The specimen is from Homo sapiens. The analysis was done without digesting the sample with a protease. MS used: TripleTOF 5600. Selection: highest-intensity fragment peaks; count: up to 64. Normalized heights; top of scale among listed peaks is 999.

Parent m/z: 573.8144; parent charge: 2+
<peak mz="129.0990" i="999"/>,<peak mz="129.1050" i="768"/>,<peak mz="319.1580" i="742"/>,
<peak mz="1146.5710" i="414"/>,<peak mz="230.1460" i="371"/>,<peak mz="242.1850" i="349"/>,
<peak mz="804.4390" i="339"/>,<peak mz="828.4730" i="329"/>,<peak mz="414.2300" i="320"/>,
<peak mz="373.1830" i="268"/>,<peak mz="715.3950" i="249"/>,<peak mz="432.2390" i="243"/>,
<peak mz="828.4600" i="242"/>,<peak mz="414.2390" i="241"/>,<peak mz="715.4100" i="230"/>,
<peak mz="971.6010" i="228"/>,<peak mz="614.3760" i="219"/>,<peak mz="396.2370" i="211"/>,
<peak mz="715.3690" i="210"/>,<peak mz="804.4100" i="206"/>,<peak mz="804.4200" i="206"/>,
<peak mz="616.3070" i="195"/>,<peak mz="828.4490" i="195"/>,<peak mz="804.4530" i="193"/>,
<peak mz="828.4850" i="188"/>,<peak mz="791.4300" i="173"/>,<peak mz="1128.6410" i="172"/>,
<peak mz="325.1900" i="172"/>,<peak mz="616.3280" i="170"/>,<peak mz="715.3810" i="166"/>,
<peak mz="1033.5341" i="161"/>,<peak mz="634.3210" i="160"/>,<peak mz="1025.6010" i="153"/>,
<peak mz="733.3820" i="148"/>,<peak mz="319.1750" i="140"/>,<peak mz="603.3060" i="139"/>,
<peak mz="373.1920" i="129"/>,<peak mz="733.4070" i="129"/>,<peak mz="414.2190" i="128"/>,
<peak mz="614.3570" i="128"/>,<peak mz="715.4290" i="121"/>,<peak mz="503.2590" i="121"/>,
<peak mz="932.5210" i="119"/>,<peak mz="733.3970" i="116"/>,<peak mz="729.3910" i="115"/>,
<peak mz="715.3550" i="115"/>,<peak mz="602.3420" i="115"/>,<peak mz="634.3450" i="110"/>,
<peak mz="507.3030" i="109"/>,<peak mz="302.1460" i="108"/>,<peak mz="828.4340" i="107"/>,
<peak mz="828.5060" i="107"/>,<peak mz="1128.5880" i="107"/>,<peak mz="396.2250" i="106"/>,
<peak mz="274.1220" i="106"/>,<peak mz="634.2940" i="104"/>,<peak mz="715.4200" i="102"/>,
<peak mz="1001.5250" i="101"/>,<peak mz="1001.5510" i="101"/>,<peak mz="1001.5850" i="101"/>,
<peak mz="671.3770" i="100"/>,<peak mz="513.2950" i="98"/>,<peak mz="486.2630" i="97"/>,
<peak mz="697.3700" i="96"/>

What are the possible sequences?
(+42.01)-ATKAVCVLKGD, very strong, 99%

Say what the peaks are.
274.1220 [int(AVC)]; 302.1460 [int(VCV)]; 319.1580 [y3]; 325.1900 [b3-H2O]; 373.1920 [int(AVCV)]; 396.2250 [b4-H2O]; 414.2300 [y4-H2O]; 414.2390 [b4]; 432.2390 [y4]; 507.3030 [b10 2+]; 513.2950 [b5]; 616.3070 [b6]; 634.3210 [y6]; 697.3700 [b7-H2O]; 715.3810 [b7]; 733.3970 [y7]; 804.4200 [y8]; 828.4600 [b8]; 932.5210 [y9]; 1033.5341 [y10]

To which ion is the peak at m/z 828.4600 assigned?
You are looking at b8 at m/z 828.4600, which corresponds to the first 8 residues (ATKAVCVL), charge 1+.

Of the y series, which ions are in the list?
y3, y4, y6, y7, y8, y9 and y10.

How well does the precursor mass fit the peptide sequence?
That is an error of +2.4 ppm, since the calculated m/z is 573.8130.

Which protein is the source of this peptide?
Superoxide dismutase [Cu-Zn] (SOD1, P00441), residues 2 to 12.